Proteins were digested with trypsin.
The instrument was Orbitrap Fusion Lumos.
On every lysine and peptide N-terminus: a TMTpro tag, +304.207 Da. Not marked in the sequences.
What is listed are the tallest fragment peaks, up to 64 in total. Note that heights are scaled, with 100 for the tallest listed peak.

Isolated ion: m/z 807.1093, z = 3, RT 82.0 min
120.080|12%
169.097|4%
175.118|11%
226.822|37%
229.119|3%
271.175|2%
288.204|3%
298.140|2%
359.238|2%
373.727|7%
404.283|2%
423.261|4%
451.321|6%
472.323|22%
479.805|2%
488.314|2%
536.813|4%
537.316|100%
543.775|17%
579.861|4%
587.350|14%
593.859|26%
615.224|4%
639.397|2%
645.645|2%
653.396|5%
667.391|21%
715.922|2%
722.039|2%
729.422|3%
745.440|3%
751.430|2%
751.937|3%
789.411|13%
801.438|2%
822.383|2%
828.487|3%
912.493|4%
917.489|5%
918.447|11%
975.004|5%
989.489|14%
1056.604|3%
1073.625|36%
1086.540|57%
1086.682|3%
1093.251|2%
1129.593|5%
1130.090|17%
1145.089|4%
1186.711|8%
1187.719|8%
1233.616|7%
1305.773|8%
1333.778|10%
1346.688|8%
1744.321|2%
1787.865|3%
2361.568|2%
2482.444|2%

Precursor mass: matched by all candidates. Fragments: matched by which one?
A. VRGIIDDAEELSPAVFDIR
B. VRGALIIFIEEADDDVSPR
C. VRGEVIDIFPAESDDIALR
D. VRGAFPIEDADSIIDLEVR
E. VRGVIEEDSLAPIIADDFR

Answer: C

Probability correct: 99%
Marked peaks:
537.316,b7++
1086.540,y10
1073.625,b7
593.859,b8++
472.323,y4
667.391,b9++
543.775,y10++
989.489,y9
587.350,y5
789.411,y7
120.080,imm(F)
175.118,y1
918.447,y8
1333.778,b9
1187.719,b8 iso1
1186.711,b8
1346.688,y12
1233.616,y11
373.727,b4++
615.224,int. PAESDD
423.261,b5++
169.097,int. PA
729.422,b4-NH3
751.937,b11++ iso1
1056.604,b7-NH3
229.119,int. EV
288.204,y2
828.487,b5-NH3
298.140,int. PAE
479.805,b6++
359.238,y3
715.922,b10++
404.283,b1
801.438,precursor-NH3+++
271.175,y2-NH3
751.430,b11++